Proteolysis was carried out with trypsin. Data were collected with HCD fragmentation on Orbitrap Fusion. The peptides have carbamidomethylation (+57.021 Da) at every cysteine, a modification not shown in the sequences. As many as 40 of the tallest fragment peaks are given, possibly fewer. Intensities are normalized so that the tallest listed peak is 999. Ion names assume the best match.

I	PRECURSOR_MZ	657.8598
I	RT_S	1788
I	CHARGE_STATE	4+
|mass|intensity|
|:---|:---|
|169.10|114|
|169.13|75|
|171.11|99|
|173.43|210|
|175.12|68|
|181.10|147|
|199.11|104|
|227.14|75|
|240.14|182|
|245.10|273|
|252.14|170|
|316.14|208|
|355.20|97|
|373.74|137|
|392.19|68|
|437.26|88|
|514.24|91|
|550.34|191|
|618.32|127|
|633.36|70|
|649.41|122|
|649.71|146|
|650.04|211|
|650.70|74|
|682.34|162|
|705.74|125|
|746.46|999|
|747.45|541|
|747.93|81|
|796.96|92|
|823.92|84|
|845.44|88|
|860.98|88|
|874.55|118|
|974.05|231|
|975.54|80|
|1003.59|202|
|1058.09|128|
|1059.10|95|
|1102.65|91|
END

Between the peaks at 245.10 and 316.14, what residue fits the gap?
The step is 71.04; alanine (A) has residue mass 71.04 and matches it.

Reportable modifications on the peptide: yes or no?
Yes. On the peptide: oxidation on M1.

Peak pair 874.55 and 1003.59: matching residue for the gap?
A gap of 129.04 fits glutamate (E), residue mass 129.04.

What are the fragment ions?
175.12 = y1 | 437.26 = y3 | 550.34 = y4 | 649.41 = y5 | 746.46 = y6 | 373.74 = y6++ | 874.55 = y7 | 1003.59 = y8 | 1102.65 = y9 | 633.36 = y10++ | 796.96 = y13++ | 974.05 = y16++ | 649.71 = y16+++ | 1058.09 = y18++ | 705.74 = y18+++ | 245.10 = b2 | 316.14 = b3 | 514.24 = b5 | 682.34 = b13++ | 181.10 = b2-CH4SO | 252.14 = b3-CH4SO | 169.10 = int(PA) | 171.11 = int(PT-CO) | 199.11 = int(PT) | 355.20 = int(PEK) | 392.19 = int(VEY) | 650.04 = y16+++ isotope

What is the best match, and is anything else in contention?
M[+15.9949]PAPTPAPEKVVEYVEKPVIVYR
Confidence in the match: 95%
Not ruled out: MP[+15.9949]APTPAPEKVVEYVEKPVIVYR, probability 5%
Positional isomers that this scan does not fully resolve.

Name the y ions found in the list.
y1, y3, y4, y5, y6, y7, y8, y9, y10, y13, y16 and y18.

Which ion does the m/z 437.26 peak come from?
Ion y3 is the peak at m/z 437.26: the last 3 residues (VYR), charge 1+.

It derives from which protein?
Major outer membrane protein (HMPREF0397_1003, D5RCR8), residues 24 to 46.